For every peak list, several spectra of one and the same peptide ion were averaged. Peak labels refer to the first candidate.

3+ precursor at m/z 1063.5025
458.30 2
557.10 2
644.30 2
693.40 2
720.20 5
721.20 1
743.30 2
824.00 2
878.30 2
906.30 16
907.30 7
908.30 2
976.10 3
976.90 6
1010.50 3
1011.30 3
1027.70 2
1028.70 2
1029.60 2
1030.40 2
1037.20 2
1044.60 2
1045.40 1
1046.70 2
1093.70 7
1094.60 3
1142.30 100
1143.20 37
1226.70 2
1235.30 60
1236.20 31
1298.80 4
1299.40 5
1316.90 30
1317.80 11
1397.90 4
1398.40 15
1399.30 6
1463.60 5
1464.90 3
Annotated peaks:
720.20  b5
721.20  b5 M+1
906.30  b6
907.30  b6 M+1
1093.70  y18++
1142.30  y19++
1235.30  y20++
1316.90  y21++
1398.40  y22++
1463.60  y23++
ID: VYMYYWPGC[+57.0215]EVEILGVRPTYC[+57.0215]LEYK
Chance of being right: 90%
Modifications: carbamidomethylation on C9 and carbamidomethylation on C21; Molecular formula: C149H214N32O40S3; Matched intensity: 62%; Bonds covered: 6 of 24; Protein: Glycerophosphocholine cholinephosphodiesterase ENPP6 (Enpp6, B0BND0); Residues: 134-158; Protein's organism: Rattus norvegicus; Order taken from the database: V1-Y2, G8-K25

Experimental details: The sample derives from Rattus norvegicus. Fragmentation | CID. MS2 resolution: low (0.5 m/z tolerance).